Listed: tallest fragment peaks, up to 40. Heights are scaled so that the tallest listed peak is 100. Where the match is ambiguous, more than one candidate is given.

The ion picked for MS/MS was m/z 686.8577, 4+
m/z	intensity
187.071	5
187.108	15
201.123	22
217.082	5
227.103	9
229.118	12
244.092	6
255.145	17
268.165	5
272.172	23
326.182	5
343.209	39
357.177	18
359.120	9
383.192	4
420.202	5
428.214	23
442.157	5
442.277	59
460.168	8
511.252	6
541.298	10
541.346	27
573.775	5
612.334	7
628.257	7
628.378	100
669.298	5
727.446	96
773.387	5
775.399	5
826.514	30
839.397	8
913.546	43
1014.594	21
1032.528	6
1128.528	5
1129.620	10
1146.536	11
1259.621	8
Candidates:
- DLQAIAPEGVQILGDADTSVVSVVAPR, carrying an aluminium ion in place of three protons (+23.958 Da) at an undetermined site 90%
Species: Chlorobaculum tepidum
Explained peaks:
187.07  internal DA
187.11  internal SV
201.12  a2
217.08  internal DT
229.12  b2
244.09  internal GDA
255.15  y2-NH3
268.17  internal VAP
272.17  y2
326.18  y3-NH3
343.21  y3
357.18  b3
359.12  internal GDAD
428.21  b4
442.28  y4
541.30  b5
541.35  y5
612.33  b6
628.38  y6
727.45  y7
826.51  y8
913.55  y9
1014.59  y10
1128.53  b11-H2O
1129.62  y11
1146.54  b11
1259.62  b12

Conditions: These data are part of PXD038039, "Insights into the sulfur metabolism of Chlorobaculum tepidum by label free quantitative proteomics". Taxon: Chlorobaculum tepidum TLS. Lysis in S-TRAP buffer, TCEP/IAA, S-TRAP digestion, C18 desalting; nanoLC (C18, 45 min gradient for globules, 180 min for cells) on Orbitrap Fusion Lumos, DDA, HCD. Sample details: material: whole cell lysate; time: 20 hours post incubation. The protease here was trypsin. Note that fragmentation was by HCD.